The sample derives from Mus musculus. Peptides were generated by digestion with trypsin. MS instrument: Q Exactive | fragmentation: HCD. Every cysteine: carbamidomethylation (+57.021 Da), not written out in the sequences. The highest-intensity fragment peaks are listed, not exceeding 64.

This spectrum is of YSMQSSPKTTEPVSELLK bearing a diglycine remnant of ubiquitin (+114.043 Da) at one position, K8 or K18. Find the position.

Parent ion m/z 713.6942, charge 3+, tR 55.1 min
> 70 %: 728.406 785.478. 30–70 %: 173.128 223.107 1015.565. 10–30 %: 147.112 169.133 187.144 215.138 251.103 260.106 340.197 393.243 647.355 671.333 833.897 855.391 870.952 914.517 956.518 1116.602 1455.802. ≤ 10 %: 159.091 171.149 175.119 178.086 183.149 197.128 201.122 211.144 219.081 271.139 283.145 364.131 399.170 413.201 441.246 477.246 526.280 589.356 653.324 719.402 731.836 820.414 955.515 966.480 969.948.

Site = K8; peptide = YSMQSSPK[+114.0429]TTEPVSELLK. y7 at 785.478, y9 at 1015.565 and y10 at 1116.602 will fit K8 but will not fit K18.

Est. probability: 99%
Peak identities: 147.112 y1, 169.133 int(PV-CO), 187.144 y3²⁺, 197.128 int(PV), 219.081 int(SM), 223.107 a2, 251.103 b2, 260.106 int(MQ), 340.197 int(PK[+114.0429]), 364.131 b3-H2O, 393.243 y7²⁺, 413.201 int(EPVS), 441.246 int(PK[+114.0429]T), 589.356 y5, 671.333 int(PK[+114.0429]TTE), 719.402 y12-H2O²⁺, 728.406 y12²⁺, 785.478 y7, 870.952 y15-NH3²⁺, 914.517 y8, 1015.565 y9, 1116.602 y10, 1455.802 y12